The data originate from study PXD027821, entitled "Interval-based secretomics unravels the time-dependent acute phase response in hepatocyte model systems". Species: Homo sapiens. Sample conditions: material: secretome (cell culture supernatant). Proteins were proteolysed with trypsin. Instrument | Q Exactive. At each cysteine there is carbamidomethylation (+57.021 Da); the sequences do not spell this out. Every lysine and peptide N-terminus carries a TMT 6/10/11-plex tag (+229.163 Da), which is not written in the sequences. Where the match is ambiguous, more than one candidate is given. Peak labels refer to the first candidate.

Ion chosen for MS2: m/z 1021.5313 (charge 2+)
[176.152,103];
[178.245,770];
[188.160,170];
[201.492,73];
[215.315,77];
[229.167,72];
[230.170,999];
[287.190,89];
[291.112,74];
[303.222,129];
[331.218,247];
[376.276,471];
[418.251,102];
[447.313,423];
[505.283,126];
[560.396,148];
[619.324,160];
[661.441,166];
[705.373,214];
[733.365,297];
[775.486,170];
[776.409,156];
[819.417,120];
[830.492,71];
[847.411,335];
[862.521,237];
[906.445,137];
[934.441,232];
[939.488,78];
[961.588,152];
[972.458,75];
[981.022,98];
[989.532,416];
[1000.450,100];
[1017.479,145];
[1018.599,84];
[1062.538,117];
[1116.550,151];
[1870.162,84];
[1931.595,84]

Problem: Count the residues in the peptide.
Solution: Length: 15 residues.

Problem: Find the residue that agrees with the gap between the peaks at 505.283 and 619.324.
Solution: Peak-to-peak difference 114.041; matches asparagine (N), residue mass 114.043.

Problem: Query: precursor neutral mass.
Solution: Neutral mass = 2 × (m/z − 1.00728) = 2041.048 Da.

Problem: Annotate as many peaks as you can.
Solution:
| m/z | ion |
|---|---|
| 376.276 | y1 |
| 447.313 | y2 |
| 560.396 | y3 |
| 661.441 | y4 |
| 775.486 | y5 |
| 862.521 | y6 |
| 961.588 | y7 |
| 331.218 | b1 |
| 418.251 | b2 |
| 505.283 | b3 |
| 619.324 | b4 |
| 733.365 | b5 |
| 847.411 | b6 |
| 934.441 | b7 |
| 1017.479 | b8-CH4SO |
| 1116.550 | b9-CH4SO |
| 303.222 | a1 |
| 705.373 | a5 |
| 819.417 | a6 |
| 906.445 | a7 |
| 989.532 | precursor-CH4SO 2+ |
| 230.170 | tag ion |

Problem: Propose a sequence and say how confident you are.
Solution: TSSNNNSM[Oxidation]VSNTLAK, probability 99%